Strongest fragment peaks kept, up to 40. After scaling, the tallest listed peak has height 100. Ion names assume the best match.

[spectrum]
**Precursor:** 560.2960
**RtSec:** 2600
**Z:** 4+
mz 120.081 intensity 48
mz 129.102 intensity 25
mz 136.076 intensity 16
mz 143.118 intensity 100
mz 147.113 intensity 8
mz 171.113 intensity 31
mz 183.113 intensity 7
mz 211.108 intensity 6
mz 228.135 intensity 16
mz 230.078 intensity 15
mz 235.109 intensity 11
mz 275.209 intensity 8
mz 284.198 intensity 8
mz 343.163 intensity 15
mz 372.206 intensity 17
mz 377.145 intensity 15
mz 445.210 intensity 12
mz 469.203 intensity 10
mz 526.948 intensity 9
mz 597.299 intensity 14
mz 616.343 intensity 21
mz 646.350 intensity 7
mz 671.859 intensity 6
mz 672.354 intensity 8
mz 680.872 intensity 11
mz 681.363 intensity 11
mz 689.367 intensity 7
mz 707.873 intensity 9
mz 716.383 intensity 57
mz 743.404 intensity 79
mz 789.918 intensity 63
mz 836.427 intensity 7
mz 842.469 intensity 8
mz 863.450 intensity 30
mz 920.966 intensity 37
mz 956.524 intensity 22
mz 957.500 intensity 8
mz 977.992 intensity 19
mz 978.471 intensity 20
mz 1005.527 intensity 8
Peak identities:
y1: 147.113
y2: 275.209
y5: 646.350
y6: 743.404
y6²⁺: 372.206
y7: 842.469
y8: 956.524
y10²⁺: 616.343
y11²⁺: 680.872
y12²⁺: 716.383
y13²⁺: 789.918
y13³⁺: 526.948
y14²⁺: 863.450
y15²⁺: 920.966
y16²⁺: 977.992
b2: 171.113
b3: 284.198
y1-H2O: 129.102
y11-H2O²⁺: 671.859
y11-NH3²⁺: 672.354
y12-NH3²⁺: 707.873
a2: 143.118
int. LN: 228.135
int. ND: 230.078
int. LND: 343.163
int. NDF: 377.145
int. PNEQ: 469.203
int. PNEQK: 597.299
immonium F: 120.081
Top candidate: GLLNDFFAEFKNVPNEQKK
Assignment confidence: 99%
Chemical formula: C103H156N26O30
Monoisotopic mass: 2237.1481 Da
Precursor mass error: +3.0 ppm
Share of listed intensity explained: 86%
Backbone bonds with an ion: 14 of 18
Organism: Cellulophaga lytica
Neutral mass: 2237.155 Da
Order not fixed by the main ion series: G1-L2, F10-K11, N15-Q17

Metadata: Species in the dataset: Cellulophaga lytica and Pseudosulfitobacter pseudonitzschiae. Experimental condition: material: cells from agar colonies; medium: RMAR agar (1.2% agar). Enzyme used for proteolysis: trypsin. Peptides were fragmented with HCD and the spectra were recorded on Orbitrap Exploris 480.